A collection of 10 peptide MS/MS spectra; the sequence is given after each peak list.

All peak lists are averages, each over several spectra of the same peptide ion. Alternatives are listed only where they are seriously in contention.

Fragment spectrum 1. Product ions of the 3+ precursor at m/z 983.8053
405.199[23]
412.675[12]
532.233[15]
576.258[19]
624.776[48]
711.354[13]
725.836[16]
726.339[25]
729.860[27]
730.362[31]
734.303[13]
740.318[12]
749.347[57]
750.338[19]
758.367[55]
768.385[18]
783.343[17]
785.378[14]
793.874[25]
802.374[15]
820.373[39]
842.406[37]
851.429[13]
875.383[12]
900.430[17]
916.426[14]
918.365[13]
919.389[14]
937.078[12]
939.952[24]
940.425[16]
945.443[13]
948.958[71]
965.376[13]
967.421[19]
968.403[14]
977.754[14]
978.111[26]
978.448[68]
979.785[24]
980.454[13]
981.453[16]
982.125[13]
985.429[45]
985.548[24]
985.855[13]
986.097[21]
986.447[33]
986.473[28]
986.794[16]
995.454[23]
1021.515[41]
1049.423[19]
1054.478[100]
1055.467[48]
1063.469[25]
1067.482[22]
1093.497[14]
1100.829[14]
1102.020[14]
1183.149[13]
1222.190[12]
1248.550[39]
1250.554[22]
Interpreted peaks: 405.20: y3 | 576.26: b12++ | 624.78: b13++ | 711.35: b7 | 729.86: b15++ | 730.36: b15++ 13C | 749.35: y6 | 758.37: b16++ | 768.39: b8 | 793.87: y14-H2O++ | 802.37: y7-H2O | 820.37: y7 | 842.41: b18-H2O++ | 851.43: b18++ | 939.95: y17-NH3++ | 940.43: b10 | 977.75: precursor-H2O+++ | 978.11: precursor-NH3+++ | 978.45: precursor-NH3+++ 13C | 1054.48: b11 | 1055.47: b11 13C | 1248.55: b13
Proposed peptides:
- KLDPAAN[+0.9840]GN[+0.9840]GNPPPLGSVWNQAGTWEEK: 0.85
- other: 0.15
Mods: deamidation on N7 and deamidation on N9 | Bonds covered: 12 of 27 | Order not fixed by the main ion series: K1-N7, N9-G10, P14-L15, S17-V18, W19-Q21, G23-W25, E26-K28

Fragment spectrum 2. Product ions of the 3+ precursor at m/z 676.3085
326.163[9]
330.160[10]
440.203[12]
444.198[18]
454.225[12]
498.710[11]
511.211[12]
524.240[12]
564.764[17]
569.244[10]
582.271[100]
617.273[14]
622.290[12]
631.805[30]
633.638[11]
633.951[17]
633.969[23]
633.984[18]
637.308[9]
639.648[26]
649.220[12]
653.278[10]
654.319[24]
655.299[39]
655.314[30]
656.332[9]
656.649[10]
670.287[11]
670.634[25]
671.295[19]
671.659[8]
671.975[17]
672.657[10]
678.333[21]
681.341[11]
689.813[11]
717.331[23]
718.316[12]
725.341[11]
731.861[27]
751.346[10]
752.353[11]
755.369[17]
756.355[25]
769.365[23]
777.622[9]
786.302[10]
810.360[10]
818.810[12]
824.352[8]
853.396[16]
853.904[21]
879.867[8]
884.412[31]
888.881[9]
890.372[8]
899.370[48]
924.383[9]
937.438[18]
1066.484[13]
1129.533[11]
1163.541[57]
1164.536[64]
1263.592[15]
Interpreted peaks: 498.71: b8++ | 564.76: y10++ | 622.29: y11++ | 654.32: y6 | 655.30: b5 | 670.29: precursor-H2O+++ | 670.63: precursor-NH3+++ | 755.37: y7 | 879.87: y15-H2O++ | 884.41: y8 | 888.88: y15++ | 899.37: b7
Proposed peptides:
- HLMC[+57.0215]IEDPFETGHDLGR: 0.99
Mods: carbamidomethylation on C4 | Bonds covered: 8 of 16 | Order not fixed by the main ion series: H1-L2, M3-I5, G12-R17

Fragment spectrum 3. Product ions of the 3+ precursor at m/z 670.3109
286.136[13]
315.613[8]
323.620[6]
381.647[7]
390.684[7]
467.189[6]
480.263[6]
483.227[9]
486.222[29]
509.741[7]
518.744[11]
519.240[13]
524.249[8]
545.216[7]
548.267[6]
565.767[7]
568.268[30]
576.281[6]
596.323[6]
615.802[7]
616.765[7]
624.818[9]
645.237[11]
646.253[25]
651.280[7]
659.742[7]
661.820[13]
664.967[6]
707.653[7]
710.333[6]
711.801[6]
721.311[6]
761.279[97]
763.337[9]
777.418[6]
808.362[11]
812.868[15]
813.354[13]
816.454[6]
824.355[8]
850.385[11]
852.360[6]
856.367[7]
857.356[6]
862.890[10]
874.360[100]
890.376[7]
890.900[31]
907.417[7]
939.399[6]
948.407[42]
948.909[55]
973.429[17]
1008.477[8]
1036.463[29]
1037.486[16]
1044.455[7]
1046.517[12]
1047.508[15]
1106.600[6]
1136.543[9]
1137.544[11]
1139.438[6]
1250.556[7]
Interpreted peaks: 286.14: b3 | 323.62: y6++ | 483.23: b8++ | 486.22: y5 | 509.74: b9-H2O++ | 518.74: b9++ | 519.24: b9++ 13C | 568.27: b10++ | 615.80: b11-H2O++ | 624.82: b11++ | 646.25: y6 | 651.28: y12++ | 761.28: y7 | 812.87: y14++ | 856.37: y8-H2O | 857.36: y8-H2O 13C | 874.36: y8 | 890.90: y16++ | 939.40: y17-H2O++ | 948.41: y17++ | 948.91: y17++ 13C | 973.43: y9 | 1008.48: a9 | 1036.46: b9 | 1044.46: y10
Proposed peptides:
- LDGVWHEQAVLDC[+57.0215]SGSHV: 0.99
Mods: carbamidomethylation on C13 | Bonds covered: 11 of 17 | Order not fixed by the main ion series: W5-H6, E7-Q8, S14-V18

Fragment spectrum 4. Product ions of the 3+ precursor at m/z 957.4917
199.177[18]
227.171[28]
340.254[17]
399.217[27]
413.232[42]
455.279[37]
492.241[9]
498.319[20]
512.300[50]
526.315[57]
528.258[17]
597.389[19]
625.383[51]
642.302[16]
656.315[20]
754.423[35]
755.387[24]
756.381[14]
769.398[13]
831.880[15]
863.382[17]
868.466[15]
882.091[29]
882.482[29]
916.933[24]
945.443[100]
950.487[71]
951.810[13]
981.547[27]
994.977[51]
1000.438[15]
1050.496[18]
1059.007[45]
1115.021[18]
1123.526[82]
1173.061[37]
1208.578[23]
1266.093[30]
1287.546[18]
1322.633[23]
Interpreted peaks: 199.18: a2 | 227.17: b2 | 340.25: b3 | 399.22: int LDAV | 413.23: int ILDA | 455.28: b4 | 492.24: y4 | 498.32: a5 | 526.32: b5 | 597.39: a6 | 625.38: b6 | 754.42: b7 | 831.88: y15++ | 863.38: y8 | 882.09: y25+++ | 882.48: b8 | 916.93: y17++ | 945.44: y18++ | 951.81: precursor-NH3+++ | 981.55: b9 | 994.98: y19++ | 1000.44: y9 | 1050.50: y20-NH3++ | 1059.01: y20++ | 1115.02: y21-NH3++ | 1123.53: y21++ | 1173.06: y22++ | 1208.58: y23++ | 1266.09: y24++ | 1287.55: y12 | 1322.63: y25++
Proposed peptides:
- IILDAVEQVGGIYLVTADHGNAEDMVK: 0.99
Mods: none | Bonds covered: 14 of 26 | Order not fixed by the main ion series: G11-I12, Y13-V15, T16-D18, G20-E23, D24-K27

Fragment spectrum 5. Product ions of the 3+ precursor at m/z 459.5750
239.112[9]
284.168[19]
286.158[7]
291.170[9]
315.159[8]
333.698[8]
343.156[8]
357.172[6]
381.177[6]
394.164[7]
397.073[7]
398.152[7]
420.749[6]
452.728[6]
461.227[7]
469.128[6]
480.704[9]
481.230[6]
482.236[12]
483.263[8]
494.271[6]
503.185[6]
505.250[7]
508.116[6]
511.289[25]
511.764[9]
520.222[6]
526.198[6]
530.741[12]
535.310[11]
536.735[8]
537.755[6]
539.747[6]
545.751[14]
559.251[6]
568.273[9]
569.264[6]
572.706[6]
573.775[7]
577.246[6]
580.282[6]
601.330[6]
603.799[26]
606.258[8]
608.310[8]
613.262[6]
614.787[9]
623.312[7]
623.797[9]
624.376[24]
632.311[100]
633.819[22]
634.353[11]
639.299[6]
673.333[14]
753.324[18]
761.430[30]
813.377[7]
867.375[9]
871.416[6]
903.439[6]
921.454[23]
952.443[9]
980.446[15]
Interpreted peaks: 284.17: y2 | 343.16: int GADV | 357.17: b4 | 452.73: y7-NH3++ | 461.23: y7++ | 494.27: y4-NH3 | 511.29: y4 | 568.27: y9++ | 603.80: y10++ | 623.31: y11-H2O++ | 623.80: y11-NH3++ | 624.38: y5 | 632.31: y11++ | 753.32: b7 | 761.43: y6 | 921.45: y7 | 952.44: a9 | 980.45: b9
Proposed peptides:
- IGADVC[+57.0215]HLNLHK: 0.99
Mods: carbamidomethylation on C6 | Bonds covered: 10 of 11 | Order not fixed by the main ion series: H11-K12

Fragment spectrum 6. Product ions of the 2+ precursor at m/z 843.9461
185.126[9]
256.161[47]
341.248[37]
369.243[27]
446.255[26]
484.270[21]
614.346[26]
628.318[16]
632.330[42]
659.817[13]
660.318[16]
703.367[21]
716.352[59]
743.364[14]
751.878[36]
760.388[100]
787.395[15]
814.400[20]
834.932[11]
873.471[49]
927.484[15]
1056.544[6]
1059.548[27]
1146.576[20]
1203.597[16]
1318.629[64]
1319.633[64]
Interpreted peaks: 185.13: b2 | 256.16: b3 | 341.25: a4 | 369.24: b4 | 446.26: y4 | 484.27: b5 | 628.32: b7 | 632.33: y5 | 659.82: y12++ | 660.32: y12++ 13C | 703.37: y6 | 716.35: y13++ | 743.36: y7-NH3 | 751.88: y14++ | 760.39: y7 | 787.40: y15++ | 814.40: b8 | 834.93: precursor-H2O++ | 873.47: y8 | 927.48: b9 | 1059.55: y9 | 1146.58: y10 | 1203.60: y11 | 1318.63: y12 | 1319.63: y12 13C
Proposed peptides:
- LAAIN[+0.9840]GSWLGAWGLEK: 0.99
Mods: deamidation on N5 | Bonds covered: 12 of 15 | Order not fixed by the main ion series: G13-K16

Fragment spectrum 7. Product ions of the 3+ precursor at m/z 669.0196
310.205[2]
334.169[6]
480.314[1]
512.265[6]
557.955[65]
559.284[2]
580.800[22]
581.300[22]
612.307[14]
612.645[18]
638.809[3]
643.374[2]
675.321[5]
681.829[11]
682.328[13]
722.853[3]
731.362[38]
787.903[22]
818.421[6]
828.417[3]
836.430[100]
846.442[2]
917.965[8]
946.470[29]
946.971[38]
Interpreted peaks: 310.21: int PIV | 334.17: b3 | 512.27: int PIVSD | 557.96: y13+++ | 580.80: y8++ | 581.30: y8++ 13C | 612.31: y14+++ | 612.65: y14+++ 13C | 643.37: b6 | 681.83: y10++ | 682.33: y10++ 13C | 722.85: y11-NH3++ | 731.36: y11++ | 787.90: y12++ | 818.42: y6 | 836.43: y13++ | 917.97: y14++ | 946.47: y15++ | 946.97: y15++ 13C
Proposed peptides:
- IGYPIVSDWRPWFVNR: 0.99
Mods: none | Bonds covered: 8 of 15 | Order not fixed by the main ion series: S7-D8, W9-R10, P11-R16

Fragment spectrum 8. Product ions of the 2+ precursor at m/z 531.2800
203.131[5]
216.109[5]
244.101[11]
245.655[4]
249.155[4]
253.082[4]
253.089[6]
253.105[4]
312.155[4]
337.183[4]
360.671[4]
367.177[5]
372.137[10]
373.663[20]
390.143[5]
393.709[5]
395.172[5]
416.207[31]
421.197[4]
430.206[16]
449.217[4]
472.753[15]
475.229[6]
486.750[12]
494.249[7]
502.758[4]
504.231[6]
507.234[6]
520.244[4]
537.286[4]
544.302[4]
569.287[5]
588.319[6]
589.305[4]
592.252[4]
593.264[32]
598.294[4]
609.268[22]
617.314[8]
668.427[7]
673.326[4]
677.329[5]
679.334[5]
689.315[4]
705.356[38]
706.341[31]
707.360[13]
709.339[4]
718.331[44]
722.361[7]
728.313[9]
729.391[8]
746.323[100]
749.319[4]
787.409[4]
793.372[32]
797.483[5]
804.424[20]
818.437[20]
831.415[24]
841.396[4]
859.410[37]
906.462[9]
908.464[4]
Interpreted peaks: 203.13: y2 | 216.11: a2 | 244.10: b2 | 253.09: int HD | 373.66: b6++ | 390.14: int HDH | 421.20: b7-H2O++ | 430.21: b7++ | 486.75: b8++ | 494.25: b4 | 502.76: y8++ | 609.27: b5 | 705.36: y6 | 718.33: a6 | 728.31: b6-H2O | 746.32: b6 | 818.44: y7 | 831.42: a7 | 841.40: b7-H2O | 859.41: b7
Proposed peptides:
- GWLHDHLLA: 0.99
Mods: none | Bonds covered: 8 of 8 | Order not fixed by the main ion series: none

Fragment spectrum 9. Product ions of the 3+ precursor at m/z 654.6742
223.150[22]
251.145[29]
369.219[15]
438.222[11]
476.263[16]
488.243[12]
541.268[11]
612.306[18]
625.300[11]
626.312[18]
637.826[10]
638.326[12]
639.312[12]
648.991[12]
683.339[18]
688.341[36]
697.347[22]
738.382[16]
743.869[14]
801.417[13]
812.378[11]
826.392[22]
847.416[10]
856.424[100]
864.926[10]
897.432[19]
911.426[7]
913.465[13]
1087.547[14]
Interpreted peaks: 223.15: a2 | 251.15: b2 | 438.22: b7++ | 476.26: b4 | 488.24: int PQYV | 625.30: int PQYVH | 637.83: b11++ | 638.33: b11++ 13C | 639.31: b5 | 648.99: precursor-NH3+++ | 688.34: y6 | 738.38: b6 | 743.87: b13++ | 801.42: y7 | 847.42: y15-H2O++ | 856.42: y15++ | 864.93: b15++ | 1087.55: y10
Proposed peptides:
- HLPQYVHGTQLPDLESK: 0.99
Mods: none | Bonds covered: 9 of 16 | Order not fixed by the main ion series: H1-L2, P3-Q4, G8-Q10, P12-D13, L14-E15, S16-K17

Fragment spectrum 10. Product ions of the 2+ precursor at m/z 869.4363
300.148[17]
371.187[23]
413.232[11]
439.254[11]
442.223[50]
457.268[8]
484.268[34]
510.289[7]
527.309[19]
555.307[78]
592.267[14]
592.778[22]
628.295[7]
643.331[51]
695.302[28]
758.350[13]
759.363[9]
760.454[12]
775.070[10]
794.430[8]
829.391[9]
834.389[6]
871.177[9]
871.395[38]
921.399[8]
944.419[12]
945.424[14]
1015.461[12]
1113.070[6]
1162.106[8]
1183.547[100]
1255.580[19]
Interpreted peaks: 300.15: b3 | 371.19: int DALA | 413.23: b4 | 484.27: b5 | 527.31: a6 | 555.31: b6 | 592.27: y13++ | 643.33: y7 | 758.35: y8 | 759.36: y8 13C | 794.43: b9 | 829.39: y9 | 944.42: y10 | 945.42: y10 13C | 1015.46: y11 | 1183.55: y13
Proposed peptides:
- LDALAAPAADADPGAVGDK: 0.99
Mods: none | Bonds covered: 9 of 18 | Order not fixed by the main ion series: L1-A3, P7-A8, P13-K19

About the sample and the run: The biological material was derived from Zea mays. Fragmentation was carried out by CID.